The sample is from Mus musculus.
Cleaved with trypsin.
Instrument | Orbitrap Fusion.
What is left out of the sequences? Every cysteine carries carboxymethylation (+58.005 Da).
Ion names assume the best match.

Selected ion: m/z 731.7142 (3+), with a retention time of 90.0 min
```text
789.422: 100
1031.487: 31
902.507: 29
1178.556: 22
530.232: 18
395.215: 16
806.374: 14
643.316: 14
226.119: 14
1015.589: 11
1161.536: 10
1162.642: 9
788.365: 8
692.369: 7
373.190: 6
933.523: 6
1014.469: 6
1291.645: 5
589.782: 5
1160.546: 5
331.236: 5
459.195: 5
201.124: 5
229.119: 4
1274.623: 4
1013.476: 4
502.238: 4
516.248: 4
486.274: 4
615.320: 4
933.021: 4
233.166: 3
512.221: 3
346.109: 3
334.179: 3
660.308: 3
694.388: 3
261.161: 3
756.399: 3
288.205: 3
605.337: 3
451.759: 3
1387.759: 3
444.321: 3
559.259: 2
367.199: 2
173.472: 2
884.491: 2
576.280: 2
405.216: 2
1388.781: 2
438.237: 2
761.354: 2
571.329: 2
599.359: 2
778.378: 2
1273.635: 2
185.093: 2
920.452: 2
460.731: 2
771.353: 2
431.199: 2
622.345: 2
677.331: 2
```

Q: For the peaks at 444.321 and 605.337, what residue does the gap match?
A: Here the gap is 161.016, a match for cysteine (C) with carboxymethylation with its residue mass of 161.015.

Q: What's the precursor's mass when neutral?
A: 2192.121 Da, the result of (m/z minus 1.00728) times 3.

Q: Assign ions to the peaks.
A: 331.24 -> y3, 444.32 -> y4, 605.34 -> y5, 692.37 -> y6, 789.42 -> y7, 395.22 -> y7^2+, 902.51 -> y8, 451.76 -> y8^2+, 1015.59 -> y9, 694.39 -> y12^2+, 334.18 -> b3, 405.22 -> b4, 576.28 -> b6, 677.33 -> b7, 806.37 -> b8, 1031.49 -> b10, 1178.56 -> b11, 1291.65 -> b12, 884.49 -> y8-18, 559.26 -> b6-17, 660.31 -> b7-17, 788.37 -> b8-18, 1013.48 -> b10-18, 1014.47 -> b10-17, 1160.55 -> b11-18, 1161.54 -> b11-17, 1273.64 -> b12-18, 1274.62 -> b12-17, 778.38 -> a8, 185.09 -> int(PS), 226.12 -> int(PQ), 233.17 -> int(FI-28), 261.16 -> int(FI), 346.11 -> int(PSC), 373.19 -> int(PQF), 459.20 -> int(IPSC), 486.27 -> int(PQFI), 530.23 -> int(PSCIA), 599.36 -> int(PQFII), 643.32 -> int(PSCIAI)

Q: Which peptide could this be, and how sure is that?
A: LGYAGNTEPQFIIPSCIAIK
Confidence: firm

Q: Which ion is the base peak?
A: m/z 789.422 is labelled y7, which refers to the last 7 residues (PSCIAIK), charge 1+.

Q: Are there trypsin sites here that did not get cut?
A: It has none.

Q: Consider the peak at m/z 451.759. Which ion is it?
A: m/z 451.759, ion y8^2+, the last 8 residues (IPSCIAIK), charge 2+.

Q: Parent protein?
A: Actin-related protein 3 (Actr3, Q99JY9), residues 19 to 38.